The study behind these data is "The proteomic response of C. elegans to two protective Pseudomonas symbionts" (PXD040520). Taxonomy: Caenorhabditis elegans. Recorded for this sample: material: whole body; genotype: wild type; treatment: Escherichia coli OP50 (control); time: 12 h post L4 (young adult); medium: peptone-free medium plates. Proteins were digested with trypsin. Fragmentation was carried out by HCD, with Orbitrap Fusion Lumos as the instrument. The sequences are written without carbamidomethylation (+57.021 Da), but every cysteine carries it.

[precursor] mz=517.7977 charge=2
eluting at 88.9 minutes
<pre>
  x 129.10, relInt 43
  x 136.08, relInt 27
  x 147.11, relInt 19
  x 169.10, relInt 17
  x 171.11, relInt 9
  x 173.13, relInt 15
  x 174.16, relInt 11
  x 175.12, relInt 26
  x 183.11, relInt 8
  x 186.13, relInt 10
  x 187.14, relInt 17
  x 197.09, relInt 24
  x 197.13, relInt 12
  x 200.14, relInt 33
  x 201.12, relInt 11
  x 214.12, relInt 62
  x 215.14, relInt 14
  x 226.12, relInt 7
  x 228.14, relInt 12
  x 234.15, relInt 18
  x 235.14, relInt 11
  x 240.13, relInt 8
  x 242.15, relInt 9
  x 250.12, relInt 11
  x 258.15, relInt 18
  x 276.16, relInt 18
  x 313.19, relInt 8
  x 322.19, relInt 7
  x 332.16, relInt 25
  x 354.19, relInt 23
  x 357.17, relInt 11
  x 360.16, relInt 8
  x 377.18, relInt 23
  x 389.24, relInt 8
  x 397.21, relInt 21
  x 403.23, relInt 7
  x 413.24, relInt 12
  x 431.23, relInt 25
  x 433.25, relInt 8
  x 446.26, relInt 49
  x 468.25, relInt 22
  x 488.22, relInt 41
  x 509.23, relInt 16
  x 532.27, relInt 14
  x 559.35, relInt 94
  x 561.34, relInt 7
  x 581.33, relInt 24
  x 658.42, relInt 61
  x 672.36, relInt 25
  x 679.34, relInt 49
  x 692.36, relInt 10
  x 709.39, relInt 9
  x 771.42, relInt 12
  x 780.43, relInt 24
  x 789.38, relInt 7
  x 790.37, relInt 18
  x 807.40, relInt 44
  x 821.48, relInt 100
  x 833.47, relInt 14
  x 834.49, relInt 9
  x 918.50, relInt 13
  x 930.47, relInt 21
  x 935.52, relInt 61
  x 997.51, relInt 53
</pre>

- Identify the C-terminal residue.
  K, that is, lysine.

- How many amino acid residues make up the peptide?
  It contains 9 residues.

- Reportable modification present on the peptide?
  No, nothing to report.

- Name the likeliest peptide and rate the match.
  VNYVLGLEK [99%]

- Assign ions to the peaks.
  821.48 (y7) | 559.35 (y5) | 214.12 (b2) | 935.52 (y8) | 658.42 (y6) | 446.26 (y4) | 129.10 (y1-H2O) | 136.08 (imm. Y) | 197.09 (b2-NH3) | 377.18 (b3) | 147.11 (y1) | 258.15 (y2-H2O) | 276.16 (y2) | 918.50 (y8-NH3) | 413.24 (internal LGLE) | 186.13 (a2) | 171.11 (internal LG) | 433.25 (internal YVLG) | 389.24 (y3) | 360.16 (b3-NH3)

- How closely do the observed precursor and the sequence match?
  Calc. m/z 517.7977, error 0.0 ppm.